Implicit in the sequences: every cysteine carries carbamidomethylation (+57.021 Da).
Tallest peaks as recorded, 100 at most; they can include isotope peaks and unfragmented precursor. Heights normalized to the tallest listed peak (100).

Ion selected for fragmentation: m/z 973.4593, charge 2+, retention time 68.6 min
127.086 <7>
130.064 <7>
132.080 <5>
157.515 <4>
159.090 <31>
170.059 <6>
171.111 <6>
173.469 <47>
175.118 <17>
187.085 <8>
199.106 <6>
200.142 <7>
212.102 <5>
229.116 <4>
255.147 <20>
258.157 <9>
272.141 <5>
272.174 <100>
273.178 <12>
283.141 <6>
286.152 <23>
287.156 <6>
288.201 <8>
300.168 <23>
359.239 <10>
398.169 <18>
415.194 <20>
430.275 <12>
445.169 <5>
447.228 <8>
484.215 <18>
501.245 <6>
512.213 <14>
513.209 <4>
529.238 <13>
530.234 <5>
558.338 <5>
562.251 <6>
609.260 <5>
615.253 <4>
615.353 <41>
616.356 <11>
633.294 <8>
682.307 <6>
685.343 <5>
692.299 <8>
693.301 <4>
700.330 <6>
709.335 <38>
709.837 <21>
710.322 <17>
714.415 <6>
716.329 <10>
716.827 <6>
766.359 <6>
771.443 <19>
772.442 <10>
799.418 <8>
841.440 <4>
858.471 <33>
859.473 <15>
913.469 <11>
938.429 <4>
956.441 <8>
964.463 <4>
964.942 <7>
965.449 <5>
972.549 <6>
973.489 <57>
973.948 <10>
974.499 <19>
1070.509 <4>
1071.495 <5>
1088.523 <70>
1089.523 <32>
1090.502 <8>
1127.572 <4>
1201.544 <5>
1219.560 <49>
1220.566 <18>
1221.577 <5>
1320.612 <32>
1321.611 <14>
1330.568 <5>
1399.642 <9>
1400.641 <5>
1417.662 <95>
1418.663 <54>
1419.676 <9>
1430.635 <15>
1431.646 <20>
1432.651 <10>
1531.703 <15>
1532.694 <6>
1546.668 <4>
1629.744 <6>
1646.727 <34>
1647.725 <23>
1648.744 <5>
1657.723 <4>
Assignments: y1 at 175.12, y2 at 288.20, y3 at 359.24, y4 at 430.28, y5 at 558.34, y6 at 615.35, y7 at 714.42, y8 at 771.44, y9 at 858.47, y11 at 1088.52, y12 at 1219.56, y13 at 1320.61, y14 at 1417.66, y14²⁺ at 709.34, y15 at 1531.70, y15²⁺ at 766.36, y16 at 1646.73, b2 at 300.17, b3 at 415.19, b4 at 529.24, y9-NH3 at 841.44, y11-H2O at 1070.51, y11-NH3 at 1071.50, y12-H2O at 1201.54, y14-H2O at 1399.64, y14-H2O²⁺ at 700.33, b4-NH3 at 512.21, b5-NH3 at 609.26, a2 at 272.17, a4 at 501.25, parent-NH3²⁺ at 964.94, internal PT-CO at 171.11, internal PT at 199.11, internal NP at 212.10, internal ID at 229.12, internal PTMD at 445.17, imm W at 159.09, a2 isotope at 273.18, y6 isotope at 616.36, y14²⁺ isotope at 709.84, y8 isotope at 772.44, y9 isotope at 859.47, parent-NH3²⁺ isotope at 965.45, y11 isotope at 1089.52, y12 isotope at 1220.57, y12 2nd isotope at 1221.58, y13 isotope at 1321.61, y14-H2O isotope at 1400.64, y14 isotope at 1418.66, y14 2nd isotope at 1419.68, y15 isotope at 1532.69, y16 isotope at 1647.73
ID: WIDNPTMDDSGVGQAAIR (prob. 0.99)
Chemical formula: C82H128N24O29S; Theoretical neutral mass: 1944.9000 Da; Precursor mass error: +2.1 ppm; Matched intensity: 67%; Bonds covered: 15 of 17; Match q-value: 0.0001; Observed mass: 1944.904 Da; Residues whose order the peaks leave open: W1-I2

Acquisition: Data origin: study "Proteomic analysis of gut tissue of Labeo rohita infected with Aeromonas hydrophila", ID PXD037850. Derived from Labeo rohita. Sample conditions: material: intestine tissue; treatment: vehicle (PBS injection); time: 48 hours post infection. The protease used was trypsin. Data were collected with HCD fragmentation on Orbitrap Fusion.